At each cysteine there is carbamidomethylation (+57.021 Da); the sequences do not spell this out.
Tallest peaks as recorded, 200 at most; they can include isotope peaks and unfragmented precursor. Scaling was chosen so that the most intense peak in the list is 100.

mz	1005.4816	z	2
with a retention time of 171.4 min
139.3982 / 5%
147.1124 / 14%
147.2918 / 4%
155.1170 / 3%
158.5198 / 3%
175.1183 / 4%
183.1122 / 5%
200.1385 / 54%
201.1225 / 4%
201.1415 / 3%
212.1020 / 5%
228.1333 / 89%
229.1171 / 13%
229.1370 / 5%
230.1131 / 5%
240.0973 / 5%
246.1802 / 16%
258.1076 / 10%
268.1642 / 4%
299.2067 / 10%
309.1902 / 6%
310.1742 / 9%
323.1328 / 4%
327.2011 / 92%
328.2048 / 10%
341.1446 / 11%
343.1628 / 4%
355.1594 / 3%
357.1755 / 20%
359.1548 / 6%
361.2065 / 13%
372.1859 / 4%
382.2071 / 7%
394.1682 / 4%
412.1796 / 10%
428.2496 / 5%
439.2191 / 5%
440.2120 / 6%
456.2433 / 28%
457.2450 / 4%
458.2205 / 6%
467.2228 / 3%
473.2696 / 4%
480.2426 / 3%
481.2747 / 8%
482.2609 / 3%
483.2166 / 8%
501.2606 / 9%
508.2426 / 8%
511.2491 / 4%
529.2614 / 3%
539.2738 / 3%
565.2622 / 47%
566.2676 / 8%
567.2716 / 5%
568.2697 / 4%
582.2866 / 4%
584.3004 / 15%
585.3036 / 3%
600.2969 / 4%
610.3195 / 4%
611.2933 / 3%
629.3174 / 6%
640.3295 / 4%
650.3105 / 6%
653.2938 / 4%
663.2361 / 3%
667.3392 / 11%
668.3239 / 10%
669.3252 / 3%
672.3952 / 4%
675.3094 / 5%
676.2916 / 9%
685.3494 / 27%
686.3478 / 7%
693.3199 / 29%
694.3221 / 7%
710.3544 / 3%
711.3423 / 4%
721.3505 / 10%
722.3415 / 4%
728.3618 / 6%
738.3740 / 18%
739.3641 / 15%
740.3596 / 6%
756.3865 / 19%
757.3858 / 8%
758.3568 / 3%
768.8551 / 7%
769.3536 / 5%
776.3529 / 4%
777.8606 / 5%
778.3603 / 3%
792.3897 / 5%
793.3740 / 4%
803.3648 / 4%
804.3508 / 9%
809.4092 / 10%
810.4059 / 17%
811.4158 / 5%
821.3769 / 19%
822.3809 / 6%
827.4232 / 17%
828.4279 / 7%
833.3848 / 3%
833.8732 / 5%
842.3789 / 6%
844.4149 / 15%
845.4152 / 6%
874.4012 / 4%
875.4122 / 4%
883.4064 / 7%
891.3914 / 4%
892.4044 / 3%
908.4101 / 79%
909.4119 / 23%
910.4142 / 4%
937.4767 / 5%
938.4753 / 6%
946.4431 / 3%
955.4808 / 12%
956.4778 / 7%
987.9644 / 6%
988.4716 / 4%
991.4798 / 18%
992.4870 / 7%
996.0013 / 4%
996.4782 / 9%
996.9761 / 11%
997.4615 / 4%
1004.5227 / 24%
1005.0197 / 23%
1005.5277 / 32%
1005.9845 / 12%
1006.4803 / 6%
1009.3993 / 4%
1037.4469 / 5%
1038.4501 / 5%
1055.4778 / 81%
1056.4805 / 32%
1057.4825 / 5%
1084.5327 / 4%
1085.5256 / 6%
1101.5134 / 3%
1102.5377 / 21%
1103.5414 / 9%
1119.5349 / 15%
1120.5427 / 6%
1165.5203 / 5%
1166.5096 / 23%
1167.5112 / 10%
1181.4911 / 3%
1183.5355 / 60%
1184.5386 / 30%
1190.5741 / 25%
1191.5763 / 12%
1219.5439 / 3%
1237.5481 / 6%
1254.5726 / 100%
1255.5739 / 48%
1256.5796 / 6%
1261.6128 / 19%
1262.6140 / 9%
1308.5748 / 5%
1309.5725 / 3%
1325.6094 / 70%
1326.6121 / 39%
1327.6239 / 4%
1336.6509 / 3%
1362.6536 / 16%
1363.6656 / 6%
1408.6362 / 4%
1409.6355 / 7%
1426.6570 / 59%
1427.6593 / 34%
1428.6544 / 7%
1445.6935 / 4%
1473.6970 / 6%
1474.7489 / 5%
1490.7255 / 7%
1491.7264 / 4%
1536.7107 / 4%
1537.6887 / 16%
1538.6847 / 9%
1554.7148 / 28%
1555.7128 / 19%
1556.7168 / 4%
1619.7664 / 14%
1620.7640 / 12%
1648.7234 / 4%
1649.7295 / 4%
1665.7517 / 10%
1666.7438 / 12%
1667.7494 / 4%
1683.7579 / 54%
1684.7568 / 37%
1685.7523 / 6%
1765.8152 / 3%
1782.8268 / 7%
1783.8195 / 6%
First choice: NLVEQTAAQFSQQGM(ox)DVK, confident, 99%
Mods: oxidation on M15
Monoisotopic mass: 2008.9524 Da
Assignments:
147.1124: y1
246.1802: y2
361.2065: y3
508.2426: y4
565.2622: y5
693.3199: y6
821.3769: y7
908.4101: y8
1055.4778: y9
1183.5355: y10
1254.5726: y11
1325.6094: y12
1426.6570: y13
1554.7148: y14
777.8606: y14++
1683.7579: y15
842.3789: y15++
1782.8268: y16
228.1333: b2
327.2011: b3
456.2433: b4
584.3004: b5
685.3494: b6
756.3865: b7
827.4232: b8
955.4808: b9
1102.5377: b10
1445.6935: b13
501.2606: y5-CH4SO
675.3094: y6-H2O
676.2916: y6-NH3
757.3858: y7-CH4SO
803.3648: y7-H2O
804.3508: y7-NH3
844.4149: y8-CH4SO
891.3914: y8-NH3
991.4798: y9-CH4SO
1038.4501: y9-NH3
1119.5349: y10-CH4SO
1165.5203: y10-H2O
1166.5096: y10-NH3
1190.5741: y11-CH4SO
1237.5481: y11-NH3
1261.6128: y12-CH4SO
1308.5748: y12-NH3
1362.6536: y13-CH4SO
1408.6362: y13-H2O
1409.6355: y13-NH3
1490.7255: y14-CH4SO
1536.7107: y14-H2O
1537.6887: y14-NH3
768.8551: y14-H2O++
1619.7664: y15-CH4SO
1665.7517: y15-H2O
1666.7438: y15-NH3
833.3848: y15-H2O++
833.8732: y15-NH3++
883.4064: y16-NH3++
309.1902: b3-H2O
310.1742: b3-NH3
439.2191: b4-NH3
667.3392: b6-H2O
668.3239: b6-NH3
738.3740: b7-H2O
739.3641: b7-NH3
809.4092: b8-H2O
937.4767: b9-H2O
1084.5327: b10-H2O
1085.5256: b10-NH3
200.1385: a2
299.2067: a3
428.2496: a4
996.4782: p-H2O++
201.1225: VE-CO internal
212.1020: QT-H2O internal
229.1171: VE internal
230.1131: QT internal
240.0973: EQ-H2O internal
258.1076: EQ internal
341.1446: EQT-H2O internal
357.1755: VEQ internal
359.1548: EQT internal
372.1859: QTAA internal
458.2205: VEQT internal
201.1415: a2 M+1
229.1370: b2 M+1
328.2048: b3 M+1
457.2450: b4 M+1
566.2676: y5 M+1
567.2716: y5 M+2
585.3036: b5 M+1
669.3252: b6-NH3 M+1
686.3478: b6 M+1
694.3221: y6 M+1
769.3536: y14-H2O++ M+1
778.3603: y14++ M+1
822.3809: y7 M+1
828.4279: b8 M+1
845.4152: y8-CH4SO M+1
909.4119: y8 M+1
910.4142: y8 M+2
938.4753: b9-H2O M+1
956.4778: b9 M+1
992.4870: y9-CH4SO M+1
996.9761: p-H2O++ M+1
1056.4805: y9 M+1
1057.4825: y9 M+2
1103.5414: b10 M+1
1120.5427: y10-CH4SO M+1
1167.5112: y10-NH3 M+1
1184.5386: y10 M+1
1191.5763: y11-CH4SO M+1
1255.5739: y11 M+1
1256.5796: y11 M+2
1262.6140: y12-CH4SO M+1
1309.5725: y12-NH3 M+1
1326.6121: y12 M+1
1327.6239: y12 M+2
1363.6656: y13-CH4SO M+1
1427.6593: y13 M+1
1428.6544: y13 M+2
1491.7264: y14-CH4SO M+1
1538.6847: y14-NH3 M+1
1555.7128: y14 M+1
1556.7168: y14 M+2
1620.7640: y15-CH4SO M+1
1667.7494: y15-NH3 M+1
1684.7568: y15 M+1
1685.7523: y15 M+2
1783.8195: y16 M+1

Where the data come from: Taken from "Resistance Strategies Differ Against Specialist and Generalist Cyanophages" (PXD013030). The sample: organism: Synechococcus; treatment: cyanophage infection. Enzymatic digestion was performed using trypsin. Spectra were acquired by HCD fragmentation; the instrument was Q Exactive.